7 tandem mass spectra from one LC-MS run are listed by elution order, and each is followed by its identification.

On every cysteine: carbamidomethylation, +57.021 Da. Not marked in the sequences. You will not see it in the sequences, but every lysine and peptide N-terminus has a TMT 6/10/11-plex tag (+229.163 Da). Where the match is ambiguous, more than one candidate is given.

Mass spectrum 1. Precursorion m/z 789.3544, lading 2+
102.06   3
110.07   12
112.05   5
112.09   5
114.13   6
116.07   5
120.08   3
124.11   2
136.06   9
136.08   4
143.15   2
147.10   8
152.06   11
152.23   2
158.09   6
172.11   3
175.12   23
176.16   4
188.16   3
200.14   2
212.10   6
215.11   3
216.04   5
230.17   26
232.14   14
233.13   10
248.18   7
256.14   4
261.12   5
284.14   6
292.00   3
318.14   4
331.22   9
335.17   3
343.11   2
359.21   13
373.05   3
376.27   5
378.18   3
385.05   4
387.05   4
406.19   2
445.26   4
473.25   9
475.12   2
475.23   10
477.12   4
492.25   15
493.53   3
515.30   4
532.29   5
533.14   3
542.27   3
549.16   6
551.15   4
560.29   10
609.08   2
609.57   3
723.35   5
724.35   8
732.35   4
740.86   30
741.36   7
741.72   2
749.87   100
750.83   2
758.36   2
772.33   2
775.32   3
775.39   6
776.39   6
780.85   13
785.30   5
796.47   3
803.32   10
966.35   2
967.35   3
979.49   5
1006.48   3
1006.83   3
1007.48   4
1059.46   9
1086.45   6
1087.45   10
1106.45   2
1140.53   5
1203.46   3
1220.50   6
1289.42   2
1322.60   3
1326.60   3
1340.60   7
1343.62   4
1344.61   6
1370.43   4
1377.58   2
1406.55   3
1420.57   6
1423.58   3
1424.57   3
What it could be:
1. ENSY(+79.97)PWPYGR (confidence 0.99)
Fragment ions:
m/z 175.12: y1
m/z 232.14: y2
m/z 492.25: y4
m/z 775.39: y6
m/z 359.21: b1
m/z 473.25: b2
m/z 560.29: b3
m/z 803.32: b4
m/z 1086.45: b6
m/z 158.09: y1-NH3
m/z 215.11: y2-NH3
m/z 378.18: y3-NH3
m/z 475.23: y4-NH3
m/z 758.36: y6-NH3
m/z 542.27: b3-H2O
m/z 785.30: b4-H2O
m/z 331.22: a1
m/z 445.26: a2
m/z 532.29: a3
m/z 775.32: a4
m/z 318.14: internal PYG
m/z 102.06: immonium E
m/z 112.09: immonium R-NH3
m/z 136.08: immonium Y
m/z 216.04: immonium Y(ph)
m/z 230.17: tag ion

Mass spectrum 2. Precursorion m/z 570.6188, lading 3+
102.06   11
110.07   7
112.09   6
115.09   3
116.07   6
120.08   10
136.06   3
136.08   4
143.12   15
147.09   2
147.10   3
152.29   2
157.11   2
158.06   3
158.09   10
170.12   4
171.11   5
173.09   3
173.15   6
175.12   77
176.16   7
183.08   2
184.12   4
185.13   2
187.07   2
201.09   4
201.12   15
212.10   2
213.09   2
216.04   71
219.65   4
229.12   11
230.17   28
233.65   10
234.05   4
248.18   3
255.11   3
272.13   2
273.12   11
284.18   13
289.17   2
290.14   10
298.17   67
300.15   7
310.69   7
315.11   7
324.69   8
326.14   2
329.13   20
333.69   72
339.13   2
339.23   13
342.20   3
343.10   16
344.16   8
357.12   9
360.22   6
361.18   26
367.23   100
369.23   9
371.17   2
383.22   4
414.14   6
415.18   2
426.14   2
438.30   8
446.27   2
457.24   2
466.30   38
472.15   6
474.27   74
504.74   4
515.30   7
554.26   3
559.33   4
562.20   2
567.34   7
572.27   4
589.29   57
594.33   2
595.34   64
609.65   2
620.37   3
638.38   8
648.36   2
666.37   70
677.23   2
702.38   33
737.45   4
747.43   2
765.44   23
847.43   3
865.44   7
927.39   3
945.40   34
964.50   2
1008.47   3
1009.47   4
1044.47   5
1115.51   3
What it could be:
1. HVEAVY(+79.97)IDIADR (confidence 0.99)
Fragment ions:
m/z 175.12: y1
m/z 290.14: y2
m/z 361.18: y3
m/z 474.27: y4
m/z 589.29: y5
m/z 702.38: y6
m/z 945.40: y7
m/z 1044.47: y8
m/z 1115.51: y9
m/z 367.23: b1
m/z 184.12: b1²⁺
m/z 466.30: b2
m/z 233.65: b2²⁺
m/z 595.34: b3
m/z 298.17: b3²⁺
m/z 666.37: b4
m/z 333.69: b4²⁺
m/z 765.44: b5
m/z 383.22: b5²⁺
m/z 1008.47: b6
m/z 504.74: b6²⁺
m/z 157.11: y1-H2O
m/z 158.09: y1-NH3
m/z 272.13: y2-H2O
m/z 273.12: y2-NH3
m/z 344.16: y3-NH3
m/z 457.24: y4-NH3
m/z 572.27: y5-NH3
m/z 927.39: y7-H2O
m/z 289.17: b3-H2O²⁺
m/z 648.36: b4-H2O
m/z 324.69: b4-H2O²⁺
m/z 747.43: b5-H2O
m/z 339.23: a1
m/z 438.30: a2
m/z 567.34: a3
m/z 638.38: a4
m/z 737.45: a5
m/z 143.12: internal AV-CO
m/z 171.11: internal AV
m/z 173.09: internal EA-CO
m/z 183.08: internal EA-H2O
m/z 185.13: internal IA
m/z 187.07: internal AD
m/z 201.09: internal EA
m/z 201.12: internal VE-CO
m/z 229.12: internal VE
m/z 300.15: internal VEA
m/z 315.11: internal VY(+79.97)-CO
m/z 329.13: internal Y(+79.97)I-CO
m/z 342.20: internal IDI
m/z 343.10: internal VY(+79.97)
m/z 357.12: internal Y(+79.97)I
m/z 414.14: internal AVY(+79.97)
m/z 415.18: internal DIAD
m/z 472.15: internal Y(+79.97)ID
m/z 102.06: immonium E
m/z 110.07: immonium H
m/z 112.09: immonium R-NH3
m/z 136.08: immonium Y
m/z 216.04: immonium Y(ph)
m/z 230.17: tag ion

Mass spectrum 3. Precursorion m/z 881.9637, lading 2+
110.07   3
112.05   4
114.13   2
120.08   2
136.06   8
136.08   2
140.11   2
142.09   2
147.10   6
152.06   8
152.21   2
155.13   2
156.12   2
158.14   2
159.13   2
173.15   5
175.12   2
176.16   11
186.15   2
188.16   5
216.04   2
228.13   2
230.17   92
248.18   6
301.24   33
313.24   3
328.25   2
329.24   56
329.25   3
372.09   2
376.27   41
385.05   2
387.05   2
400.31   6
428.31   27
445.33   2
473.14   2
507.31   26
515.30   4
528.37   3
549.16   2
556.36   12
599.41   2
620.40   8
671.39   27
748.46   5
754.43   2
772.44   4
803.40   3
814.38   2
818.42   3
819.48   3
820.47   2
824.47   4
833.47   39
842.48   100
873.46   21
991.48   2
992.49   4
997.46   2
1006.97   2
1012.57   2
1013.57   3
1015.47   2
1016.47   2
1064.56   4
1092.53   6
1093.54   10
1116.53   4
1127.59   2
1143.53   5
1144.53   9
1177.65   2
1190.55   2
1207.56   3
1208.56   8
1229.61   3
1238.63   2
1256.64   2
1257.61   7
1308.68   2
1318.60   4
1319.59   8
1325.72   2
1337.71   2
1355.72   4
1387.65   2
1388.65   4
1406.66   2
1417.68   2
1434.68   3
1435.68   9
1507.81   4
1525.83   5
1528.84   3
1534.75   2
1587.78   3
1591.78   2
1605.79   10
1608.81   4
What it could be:
1. VVQDTY(+79.97)QIMK (confidence 0.99)
Fragment ions:
m/z 376.27: y1
m/z 507.31: y2
m/z 620.40: y3
m/z 748.46: y4
m/z 991.48: y5
m/z 1092.53: y6
m/z 1207.56: y7
m/z 1434.68: y9
m/z 329.24: b1
m/z 428.31: b2
m/z 556.36: b3
m/z 671.39: b4
m/z 772.44: b5
m/z 1015.47: b6
m/z 1143.53: b7
m/z 1387.65: b9
m/z 1318.60: y8-NH3
m/z 754.43: b5-H2O
m/z 997.46: b6-H2O
m/z 301.24: a1
m/z 400.31: a2
m/z 528.37: a3
m/z 473.14: internal TY(+79.97)Q
m/z 136.08: immonium Y
m/z 216.04: immonium Y(ph)
m/z 230.17: tag ion
m/z 1016.47: b6 M+1

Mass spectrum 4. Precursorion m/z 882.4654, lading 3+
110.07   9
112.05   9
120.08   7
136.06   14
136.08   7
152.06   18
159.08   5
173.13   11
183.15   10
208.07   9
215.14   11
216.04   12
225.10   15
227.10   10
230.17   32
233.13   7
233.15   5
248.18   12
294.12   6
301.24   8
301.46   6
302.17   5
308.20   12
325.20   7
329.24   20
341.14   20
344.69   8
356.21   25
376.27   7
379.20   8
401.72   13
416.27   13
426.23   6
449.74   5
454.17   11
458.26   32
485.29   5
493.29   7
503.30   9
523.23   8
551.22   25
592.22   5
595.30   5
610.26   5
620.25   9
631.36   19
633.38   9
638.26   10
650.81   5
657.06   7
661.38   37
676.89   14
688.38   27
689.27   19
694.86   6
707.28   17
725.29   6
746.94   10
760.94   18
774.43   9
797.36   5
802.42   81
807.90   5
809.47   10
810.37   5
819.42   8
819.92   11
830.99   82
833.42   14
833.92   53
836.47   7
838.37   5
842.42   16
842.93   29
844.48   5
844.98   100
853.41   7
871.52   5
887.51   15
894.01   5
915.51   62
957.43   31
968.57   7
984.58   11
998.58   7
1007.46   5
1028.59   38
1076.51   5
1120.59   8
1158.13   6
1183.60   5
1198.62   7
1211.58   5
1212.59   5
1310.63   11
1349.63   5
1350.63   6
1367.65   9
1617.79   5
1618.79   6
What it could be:
1. VSSQGNLIPARPAPAPPLY(+79.97)SSLT (confidence 0.90)
Fragment ions:
m/z 233.15: y2
m/z 957.43: y8
m/z 1617.79: y15
m/z 329.24: b1
m/z 416.27: b2
m/z 503.30: b3
m/z 631.36: b4
m/z 688.38: b5
m/z 802.42: b6
m/z 915.51: b7
m/z 1028.59: b8
m/z 676.89: b11²⁺
m/z 760.94: b13²⁺
m/z 809.47: b14²⁺
m/z 844.98: b15²⁺
m/z 998.58: b18²⁺
m/z 215.14: y2-H2O
m/z 302.17: y3-H2O
m/z 485.29: b3-H2O
m/z 836.47: b15-NH3²⁺
m/z 1198.62: b21-NH3²⁺
m/z 301.24: a1
m/z 774.43: a6
m/z 887.51: a7
m/z 308.20: internal PPL
m/z 325.20: internal PAR
m/z 454.17: internal PLY(+79.97)
m/z 493.29: internal PARPA
m/z 551.22: internal PPLY(+79.97)
m/z 638.26: internal PPLY(+79.97)S
m/z 725.29: internal PPLY(+79.97)SS
m/z 136.08: immonium Y
m/z 216.04: immonium Y(ph)
m/z 230.17: tag ion
m/z 1618.79: y15 M+1

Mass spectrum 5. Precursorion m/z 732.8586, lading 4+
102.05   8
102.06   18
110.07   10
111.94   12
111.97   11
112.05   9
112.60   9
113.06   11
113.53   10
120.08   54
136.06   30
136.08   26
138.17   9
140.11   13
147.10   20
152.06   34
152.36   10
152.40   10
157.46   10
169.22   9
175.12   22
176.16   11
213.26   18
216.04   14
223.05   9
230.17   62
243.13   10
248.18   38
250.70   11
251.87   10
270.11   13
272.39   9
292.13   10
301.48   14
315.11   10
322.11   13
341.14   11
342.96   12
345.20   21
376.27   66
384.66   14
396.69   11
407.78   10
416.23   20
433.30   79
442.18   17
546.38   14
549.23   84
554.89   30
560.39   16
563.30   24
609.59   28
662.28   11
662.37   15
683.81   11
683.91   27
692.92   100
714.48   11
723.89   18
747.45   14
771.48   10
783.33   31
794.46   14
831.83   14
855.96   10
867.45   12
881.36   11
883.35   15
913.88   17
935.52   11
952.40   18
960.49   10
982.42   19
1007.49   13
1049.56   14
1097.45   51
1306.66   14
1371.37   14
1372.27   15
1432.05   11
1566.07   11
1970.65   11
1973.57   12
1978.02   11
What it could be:
1. SHY(+79.97)ADVDPENQNFLLESNLGK (confidence 0.99)
Fragment ions:
m/z 376.27: y1
m/z 433.30: y2
m/z 546.38: y3
m/z 747.45: y5
m/z 384.66: b4²⁺
m/z 883.35: b5
m/z 442.18: b5²⁺
m/z 982.42: b6
m/z 1097.45: b7
m/z 549.23: b7²⁺
m/z 662.28: b9²⁺
m/z 783.33: b11²⁺
m/z 913.88: b13²⁺
m/z 831.83: b12-NH3²⁺
m/z 341.14: internal PEN
m/z 102.06: immonium E
m/z 110.07: immonium H
m/z 120.08: immonium F
m/z 136.08: immonium Y
m/z 216.04: immonium Y(ph)
m/z 230.17: tag ion

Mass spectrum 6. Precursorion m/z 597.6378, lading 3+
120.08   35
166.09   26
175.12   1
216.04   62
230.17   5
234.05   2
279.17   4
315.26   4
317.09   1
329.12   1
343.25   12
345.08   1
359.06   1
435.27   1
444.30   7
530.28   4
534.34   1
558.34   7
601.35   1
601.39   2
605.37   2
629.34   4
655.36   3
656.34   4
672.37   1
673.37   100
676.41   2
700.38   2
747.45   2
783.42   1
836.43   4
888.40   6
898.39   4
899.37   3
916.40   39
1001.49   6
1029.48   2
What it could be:
1. NEGVATY(+79.97)AAAVLFR (confidence 0.90)
2. NEGVAT(+79.97)YAAAVLFR (confidence 0.05)
The fragments leave the site open.
Fragment ions (top candidate):
m/z 175.12: y1
m/z 435.27: y3
m/z 534.34: y4
m/z 605.37: y5
m/z 676.41: y6
m/z 747.45: y7
m/z 530.28: b3
m/z 629.34: b4
m/z 700.38: b5
m/z 783.42: b6-H2O
m/z 601.35: a4
m/z 120.08: immonium F
m/z 216.04: immonium Y(ph)
m/z 230.17: tag ion

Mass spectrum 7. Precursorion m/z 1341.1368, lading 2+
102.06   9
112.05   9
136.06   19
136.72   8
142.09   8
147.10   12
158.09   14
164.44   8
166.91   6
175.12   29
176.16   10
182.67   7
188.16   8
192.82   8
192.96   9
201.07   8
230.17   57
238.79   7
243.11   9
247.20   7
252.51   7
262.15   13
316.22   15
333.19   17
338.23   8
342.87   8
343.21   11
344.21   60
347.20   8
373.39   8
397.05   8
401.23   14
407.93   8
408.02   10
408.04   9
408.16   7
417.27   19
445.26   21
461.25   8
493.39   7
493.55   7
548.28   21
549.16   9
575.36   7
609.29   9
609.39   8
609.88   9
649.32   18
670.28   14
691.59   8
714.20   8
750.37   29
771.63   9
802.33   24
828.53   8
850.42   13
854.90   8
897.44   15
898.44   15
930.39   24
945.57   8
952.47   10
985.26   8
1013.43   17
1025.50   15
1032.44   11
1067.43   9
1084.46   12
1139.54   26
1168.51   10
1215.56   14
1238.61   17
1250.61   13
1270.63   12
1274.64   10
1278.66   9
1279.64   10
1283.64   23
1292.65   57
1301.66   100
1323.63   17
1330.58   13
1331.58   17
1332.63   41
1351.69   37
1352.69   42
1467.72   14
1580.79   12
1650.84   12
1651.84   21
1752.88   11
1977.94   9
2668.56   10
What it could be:
1. NTY(+79.97)NQTALDIVNQFTTSQASR (confidence 0.99)
Fragment ions:
m/z 175.12: y1
m/z 262.15: y2
m/z 333.19: y3
m/z 461.25: y4
m/z 548.28: y5
m/z 649.32: y6
m/z 750.37: y7
m/z 897.44: y8
m/z 1025.50: y9
m/z 1139.54: y10
m/z 1238.61: y11
m/z 1351.69: y12
m/z 1650.84: y15
m/z 344.21: b1
m/z 445.26: b2
m/z 802.33: b4
m/z 930.39: b5
m/z 1215.56: b8
m/z 1330.58: b9
m/z 158.09: y1-NH3
m/z 670.28: b3-H2O
m/z 1013.43: b6-H2O
m/z 1084.46: b7-H2O
m/z 316.22: a1
m/z 417.27: a2
m/z 1332.63: prec-NH3²⁺
m/z 230.17: tag ion
m/z 898.44: y8 M+1
m/z 1331.58: b9 M+1
m/z 1352.69: y12 M+1
m/z 1651.84: y15 M+1

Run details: Material from Homo sapiens was analysed. Recorded for this sample: strain: patient-derived xenograft line GBM12; material: glioblastoma xenograft tumour tissue; health: glioblastoma; method: TMT5plex labelling. Proteins were subjected to digestion with trypsin. Note that fragmentation was by HCD.